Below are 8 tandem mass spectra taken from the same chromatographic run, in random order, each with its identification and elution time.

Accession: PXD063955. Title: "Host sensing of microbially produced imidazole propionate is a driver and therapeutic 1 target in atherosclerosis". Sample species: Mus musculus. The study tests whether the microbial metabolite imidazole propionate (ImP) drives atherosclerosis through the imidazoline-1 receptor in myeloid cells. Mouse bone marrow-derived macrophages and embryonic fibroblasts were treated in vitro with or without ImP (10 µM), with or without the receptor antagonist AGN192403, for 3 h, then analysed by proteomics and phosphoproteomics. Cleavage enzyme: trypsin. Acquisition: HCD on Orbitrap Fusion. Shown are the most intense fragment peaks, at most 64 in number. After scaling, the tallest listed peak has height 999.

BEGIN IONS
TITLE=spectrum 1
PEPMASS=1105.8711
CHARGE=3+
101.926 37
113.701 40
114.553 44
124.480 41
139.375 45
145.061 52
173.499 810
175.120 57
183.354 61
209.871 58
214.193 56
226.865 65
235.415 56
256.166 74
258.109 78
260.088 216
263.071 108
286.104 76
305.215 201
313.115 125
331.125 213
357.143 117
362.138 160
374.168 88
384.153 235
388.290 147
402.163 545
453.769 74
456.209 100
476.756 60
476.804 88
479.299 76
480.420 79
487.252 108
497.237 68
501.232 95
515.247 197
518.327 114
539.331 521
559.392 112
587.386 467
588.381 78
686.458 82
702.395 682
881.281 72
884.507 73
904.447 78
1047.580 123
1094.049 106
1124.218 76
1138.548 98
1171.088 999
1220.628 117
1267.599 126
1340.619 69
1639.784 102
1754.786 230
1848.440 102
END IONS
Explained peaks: y1 at 175.120 | y5 at 539.331 | y6 at 702.395 | y8 at 904.447 | y10 at 1138.548 | y11 at 1267.599 | y15 at 1754.786 | y16^2 at 1094.049 | y18^2 at 1171.088 | y19^2 at 1220.628 | b2 at 145.061 | b3 at 260.088 | b4 at 331.125 | b5 at 402.163 | b6 at 515.247 | b4-H2O at 313.115 | b5-H2O at 384.153 | b6-H2O at 497.237 | a5 at 374.168 | a6 at 487.252 | internal AAI at 256.166 | internal DAA at 258.109 | internal DM(+15.99) at 263.071 | internal VDM(+15.99) at 362.138 | internal PGK(+304.21) at 587.386 | internal VPGK(+304.21) at 686.458 | tag ion at 305.215
Best match: SGDAAIVDM(+15.99)VPGK(+304.21)PMC(+57.02)VESFSDYPPLGR
ID confidence: very high
Not ruled out: none in contention
tR = 223.8 min

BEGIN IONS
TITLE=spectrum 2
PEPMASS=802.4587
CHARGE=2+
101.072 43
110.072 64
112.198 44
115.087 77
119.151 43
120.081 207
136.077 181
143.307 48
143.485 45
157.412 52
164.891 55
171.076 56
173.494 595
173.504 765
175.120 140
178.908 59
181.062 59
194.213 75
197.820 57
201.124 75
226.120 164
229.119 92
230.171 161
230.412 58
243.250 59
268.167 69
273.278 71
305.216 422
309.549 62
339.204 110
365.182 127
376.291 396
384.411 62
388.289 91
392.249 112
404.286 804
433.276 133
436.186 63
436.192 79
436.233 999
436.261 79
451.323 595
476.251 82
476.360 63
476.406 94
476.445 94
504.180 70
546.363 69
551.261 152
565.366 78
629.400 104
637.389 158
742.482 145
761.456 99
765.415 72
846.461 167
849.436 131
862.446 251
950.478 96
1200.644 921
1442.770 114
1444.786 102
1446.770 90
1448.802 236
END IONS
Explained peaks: y1 at 175.120 | y3 at 436.233 | y4 at 551.261 | y7 at 862.446 | y10 at 1200.644 | b1 at 404.286 | b3 at 629.400 | b4 at 742.482 | a1 at 376.291 | internal PQL at 339.204 | internal PQLP at 436.261 | imm. Q at 101.072 | imm. F at 120.081 | tag ion at 305.216
Best match: (+304.21)-VPQLPITN(+0.98)FNR
ID confidence: very high
Not ruled out: none in contention
tR = 213.9 min

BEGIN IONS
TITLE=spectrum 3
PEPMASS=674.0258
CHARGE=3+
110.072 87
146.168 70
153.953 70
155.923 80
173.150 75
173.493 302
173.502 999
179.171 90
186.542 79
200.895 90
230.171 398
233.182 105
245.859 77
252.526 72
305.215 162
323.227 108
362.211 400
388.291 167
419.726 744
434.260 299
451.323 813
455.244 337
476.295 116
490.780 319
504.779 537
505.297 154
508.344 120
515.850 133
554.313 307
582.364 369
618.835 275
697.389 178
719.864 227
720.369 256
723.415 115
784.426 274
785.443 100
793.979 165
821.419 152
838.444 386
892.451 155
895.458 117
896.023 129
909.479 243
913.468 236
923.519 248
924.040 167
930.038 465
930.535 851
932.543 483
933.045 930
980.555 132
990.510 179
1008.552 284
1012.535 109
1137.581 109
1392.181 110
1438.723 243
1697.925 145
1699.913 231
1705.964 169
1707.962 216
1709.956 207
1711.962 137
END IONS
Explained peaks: y1 at 451.323 | y2 at 582.364 | y3 at 697.389 | y4 at 784.426 | y5 at 913.468 | y6 at 1012.535 | b3 at 723.415 | b3^2 at 362.211 | b4 at 838.444 | b4^2 at 419.726 | b5 at 909.479 | b5^2 at 455.244 | b6 at 1008.552 | b6^2 at 504.779 | b7^2 at 554.313 | b8^2 at 618.835 | b10 at 1438.723 | b10^2 at 719.864 | y5-H2O at 895.458 | b4-NH3 at 821.419 | b5-NH3 at 892.451 | a6 at 980.555 | tag ion at 305.215 | b10^2 13C at 720.369
Best match: (+304.21)-RFDDAVVQ(+0.98)SDMK(+304.21)
ID confidence: very high
Not ruled out: none in contention
tR = 101.9 min

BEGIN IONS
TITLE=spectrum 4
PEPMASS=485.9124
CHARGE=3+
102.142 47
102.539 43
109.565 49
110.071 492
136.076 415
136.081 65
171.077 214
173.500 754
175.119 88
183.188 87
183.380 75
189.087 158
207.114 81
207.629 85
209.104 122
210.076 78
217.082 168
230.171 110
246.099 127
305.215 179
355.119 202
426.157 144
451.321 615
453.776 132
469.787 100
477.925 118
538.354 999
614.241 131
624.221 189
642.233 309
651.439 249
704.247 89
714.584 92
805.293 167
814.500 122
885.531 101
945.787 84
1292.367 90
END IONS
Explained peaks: y1 at 451.321 | y2 at 538.354 | y3 at 651.439 | y4 at 814.500 | y5 at 885.531 | b2 at 217.082 | b6 at 642.233 | b7 at 805.293 | b6-H2O at 624.221 | a2 at 189.087 | internal HA at 209.104 | internal GC(+57.02)H at 355.119 | internal GC(+57.02)HA at 426.157 | imm. H at 110.071 | imm. Y at 136.076 | tag ion at 305.215
Best match: TDGC(+57.02)HAYLSK(+304.21)
ID confidence: very high
Not ruled out: none in contention
tR = 25.3 min

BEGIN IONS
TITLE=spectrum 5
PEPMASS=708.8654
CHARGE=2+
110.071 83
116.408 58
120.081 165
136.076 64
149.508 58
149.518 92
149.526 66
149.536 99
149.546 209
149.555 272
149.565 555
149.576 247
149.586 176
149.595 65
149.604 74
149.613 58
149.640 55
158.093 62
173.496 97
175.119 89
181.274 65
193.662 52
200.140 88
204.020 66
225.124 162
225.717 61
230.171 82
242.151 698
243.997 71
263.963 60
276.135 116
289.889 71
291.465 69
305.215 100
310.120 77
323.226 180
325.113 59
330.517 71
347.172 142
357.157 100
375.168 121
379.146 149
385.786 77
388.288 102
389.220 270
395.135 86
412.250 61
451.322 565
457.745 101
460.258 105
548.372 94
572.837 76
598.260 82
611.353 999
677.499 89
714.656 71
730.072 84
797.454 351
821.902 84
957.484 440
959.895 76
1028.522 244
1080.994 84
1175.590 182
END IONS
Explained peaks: y1 at 451.322 | y2 at 611.353 | y4 at 797.454 | y5 at 957.484 | y6 at 1028.522 | y7 at 1175.590 | b2 at 242.151 | b3 at 389.220 | b4 at 460.258 | b2-NH3 at 225.124 | internal QF at 276.135 | internal QFA at 347.172 | internal FAC(+57.02) at 379.146 | imm. F at 120.081 | tag ion at 305.215
Best match: IQFAC(+57.02)SVC(+57.02)K(+304.21)
ID confidence: very high
Not ruled out: none in contention
tR = 77.5 min

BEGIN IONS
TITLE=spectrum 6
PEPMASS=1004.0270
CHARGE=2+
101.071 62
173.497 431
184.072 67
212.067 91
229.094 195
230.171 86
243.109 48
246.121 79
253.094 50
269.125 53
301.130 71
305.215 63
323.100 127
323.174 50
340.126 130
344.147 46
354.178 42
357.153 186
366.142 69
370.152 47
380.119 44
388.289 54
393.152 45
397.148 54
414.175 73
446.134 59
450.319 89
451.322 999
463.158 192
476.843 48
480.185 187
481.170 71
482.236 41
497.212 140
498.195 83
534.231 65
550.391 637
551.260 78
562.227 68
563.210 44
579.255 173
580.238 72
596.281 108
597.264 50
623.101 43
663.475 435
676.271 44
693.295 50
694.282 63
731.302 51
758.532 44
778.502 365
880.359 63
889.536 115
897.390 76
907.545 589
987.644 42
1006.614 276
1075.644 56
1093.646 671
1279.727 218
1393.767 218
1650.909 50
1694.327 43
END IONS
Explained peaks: y1 at 451.322 | y2 at 550.391 | y3 at 663.475 | y4 at 778.502 | y5 at 907.545 | y6 at 1006.614 | y7 at 1093.646 | y8 at 1279.727 | y9 at 1393.767 | y12 at 1650.909 | b2 at 229.094 | b3 at 357.153 | b4 at 414.175 | y5-H2O at 889.536 | y7-H2O at 1075.644 | b2-NH3 at 212.067 | b3-NH3 at 340.126 | b4-NH3 at 397.148 | b5-H2O at 497.212 | b5-NH3 at 498.195 | b6-H2O at 596.281 | b6-NH3 at 597.264 | b8-NH3 at 897.390 | internal NQ at 243.109 | internal NW at 301.130 | internal VED at 344.147 | imm. Q at 101.071 | tag ion at 305.215
Best match: NNQGTVNWSVEDIVK(+304.21)
ID confidence: very high
Not ruled out: none in contention
tR = 171.5 min

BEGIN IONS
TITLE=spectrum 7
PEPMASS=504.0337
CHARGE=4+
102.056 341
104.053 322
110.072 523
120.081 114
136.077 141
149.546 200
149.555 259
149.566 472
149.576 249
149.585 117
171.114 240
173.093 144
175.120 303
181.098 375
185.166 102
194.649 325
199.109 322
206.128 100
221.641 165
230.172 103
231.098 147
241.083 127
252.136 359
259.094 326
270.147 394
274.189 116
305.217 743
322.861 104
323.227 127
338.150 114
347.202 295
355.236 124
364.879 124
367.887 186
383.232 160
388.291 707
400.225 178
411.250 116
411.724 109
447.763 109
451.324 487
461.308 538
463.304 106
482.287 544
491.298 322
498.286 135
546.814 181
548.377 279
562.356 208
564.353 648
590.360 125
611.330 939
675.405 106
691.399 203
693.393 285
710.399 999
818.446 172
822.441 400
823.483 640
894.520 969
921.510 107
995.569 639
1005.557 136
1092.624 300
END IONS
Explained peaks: y1 at 175.120 | y2 at 274.189 | y3 at 411.250 | y3^2 at 206.128 | y4 at 482.287 | y5 at 611.330 | y6 at 710.399 | y7 at 823.483 | y8 at 894.520 | y8^2 at 447.763 | y9 at 995.569 | y9^2 at 498.286 | y10 at 1092.624 | y10^2 at 546.814 | y10^3 at 364.879 | b2 at 564.353 | b3 at 693.393 | b3^2 at 347.202 | b4 at 822.441 | b4^2 at 411.724 | b5 at 921.510 | internal PT-CO at 171.114 | internal TA at 173.093 | internal PT-H2O at 181.098 | internal PT at 199.109 | internal EE-CO at 231.098 | internal EE-H2O at 241.083 | internal PTA-H2O at 252.136 | internal EE at 259.094 | internal PTA at 270.147 | internal EAH at 338.150 | internal PTAL at 383.232 | internal K(+304.21)E at 562.356 | internal K(+304.21)EE at 691.399 | imm. E at 102.056 | imm. M at 104.053 | imm. H at 110.072 | tag ion at 305.217
Best match: MK(+304.21)EEVPTALVEAHVR
ID confidence: very high
Not ruled out: none in contention
tR = 78.0 min

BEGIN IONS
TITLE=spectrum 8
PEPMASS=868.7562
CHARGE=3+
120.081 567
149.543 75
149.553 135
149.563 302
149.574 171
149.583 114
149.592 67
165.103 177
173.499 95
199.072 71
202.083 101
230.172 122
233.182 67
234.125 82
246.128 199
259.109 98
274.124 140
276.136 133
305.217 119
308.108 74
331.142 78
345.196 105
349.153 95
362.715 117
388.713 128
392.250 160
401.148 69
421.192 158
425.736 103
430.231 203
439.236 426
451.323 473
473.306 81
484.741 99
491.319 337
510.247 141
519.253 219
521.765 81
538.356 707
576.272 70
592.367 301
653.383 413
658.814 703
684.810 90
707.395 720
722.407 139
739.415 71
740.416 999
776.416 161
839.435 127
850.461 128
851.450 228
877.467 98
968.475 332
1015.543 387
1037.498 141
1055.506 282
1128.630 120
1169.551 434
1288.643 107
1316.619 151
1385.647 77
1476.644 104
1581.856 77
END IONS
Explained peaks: y1 at 451.323 | y2 at 538.356 | y3 at 653.383 | y4 at 740.416 | y6 at 1015.543 | y7 at 1128.630 | b1 at 392.250 | b2 at 491.319 | b3 at 592.367 | b4 at 707.395 | b6 at 968.475 | b7 at 1055.506 | b8 at 1169.551 | b9 at 1316.619 | b10 at 1476.644 | y4-H2O at 722.407 | y5-H2O at 850.461 | y5-NH3 at 851.450 | y5-H2O^2 at 425.736 | b2-H2O at 473.306 | b7-H2O at 1037.498 | internal SN at 202.083 | internal C(+57.02)L-CO at 246.128 | internal C(+57.02)L at 274.124 | internal FQ at 276.136 | internal FC(+57.02) at 308.108 | internal SNF-H2O at 331.142 | internal SNF at 349.153 | internal FC(+57.02)L at 421.192 | imm. F at 120.081 | tag ion at 305.217
Best match: (+304.21)-SVTDC(+57.02)TSNFC(+57.02)LFQSN(+0.98)SK(+304.21)
ID confidence: very high
Not ruled out: none in contention
tR = 190.7 min